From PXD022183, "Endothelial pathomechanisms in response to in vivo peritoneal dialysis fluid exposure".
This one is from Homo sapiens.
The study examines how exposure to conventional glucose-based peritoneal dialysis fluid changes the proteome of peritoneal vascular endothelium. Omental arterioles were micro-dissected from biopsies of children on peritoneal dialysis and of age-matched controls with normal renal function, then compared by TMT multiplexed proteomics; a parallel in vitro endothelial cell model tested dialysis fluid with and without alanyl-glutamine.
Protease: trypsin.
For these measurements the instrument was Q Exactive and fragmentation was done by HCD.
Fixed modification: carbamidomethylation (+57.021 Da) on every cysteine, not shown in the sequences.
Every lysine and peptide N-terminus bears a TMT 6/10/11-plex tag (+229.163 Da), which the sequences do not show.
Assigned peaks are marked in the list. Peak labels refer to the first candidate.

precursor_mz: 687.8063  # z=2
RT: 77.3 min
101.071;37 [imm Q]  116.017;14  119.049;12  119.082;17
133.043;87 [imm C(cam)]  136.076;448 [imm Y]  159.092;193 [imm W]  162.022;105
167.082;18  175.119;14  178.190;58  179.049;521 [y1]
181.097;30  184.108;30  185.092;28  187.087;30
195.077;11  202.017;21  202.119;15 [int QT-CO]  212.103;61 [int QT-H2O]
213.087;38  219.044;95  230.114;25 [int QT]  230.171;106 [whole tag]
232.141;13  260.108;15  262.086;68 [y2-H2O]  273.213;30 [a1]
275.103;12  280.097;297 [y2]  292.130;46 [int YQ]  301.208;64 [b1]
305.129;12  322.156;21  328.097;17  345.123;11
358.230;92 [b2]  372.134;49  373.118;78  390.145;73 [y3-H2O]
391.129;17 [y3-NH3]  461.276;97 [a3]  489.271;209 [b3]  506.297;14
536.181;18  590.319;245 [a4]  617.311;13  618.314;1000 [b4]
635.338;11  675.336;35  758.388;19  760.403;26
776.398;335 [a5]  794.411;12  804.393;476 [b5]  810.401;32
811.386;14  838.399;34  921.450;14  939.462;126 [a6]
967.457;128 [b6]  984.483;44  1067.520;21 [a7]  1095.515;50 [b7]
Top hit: AGMEWYQTC (very strong, 99%)
Modifications: only the fixed ones
Chemical formula: C57[13C]4H88N13[15N]O18S2
Explained intensity: 82%
Bond coverage: 8 of 8
Protein's organism: Homo sapiens
Specificity: one end was not made by the enzyme
Order not shown by the fragments: none